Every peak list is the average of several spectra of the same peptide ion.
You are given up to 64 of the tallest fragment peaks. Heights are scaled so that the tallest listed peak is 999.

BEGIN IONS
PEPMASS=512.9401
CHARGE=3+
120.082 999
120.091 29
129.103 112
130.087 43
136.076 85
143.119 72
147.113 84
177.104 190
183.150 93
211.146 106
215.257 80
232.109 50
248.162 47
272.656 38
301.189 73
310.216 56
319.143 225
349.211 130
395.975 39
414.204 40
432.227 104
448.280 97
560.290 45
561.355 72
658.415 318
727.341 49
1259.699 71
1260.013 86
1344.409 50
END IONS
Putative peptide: (+57.02)-FNLQDGFPLVTTK - 99%
PTMs: carbamidomethylation on the N-terminus
Elemental formula: C71H109N17O21
Share of listed intensity explained: 79%
Bond coverage: 9 of 12
Source protein: Thymidylate synthase (thyA, P0A884)
Organism: Escherichia coli
Stretches of unproven order: F1-N2, D5-F7
Peaks accounted for:
mz,ion
120.082,imm. F
129.103,y1-H2O
130.087,y1-NH3
147.113,y1
177.104,a1
183.150,internal PL-CO
211.146,internal PL
248.162,y2
310.216,internal PLV
319.143,b2
349.211,y3
414.204,internal LQDG
432.227,b3
448.280,y4
560.290,b4
561.355,y5
658.415,y6

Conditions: Organism of origin: Escherichia coli. Fragmentation: HCD.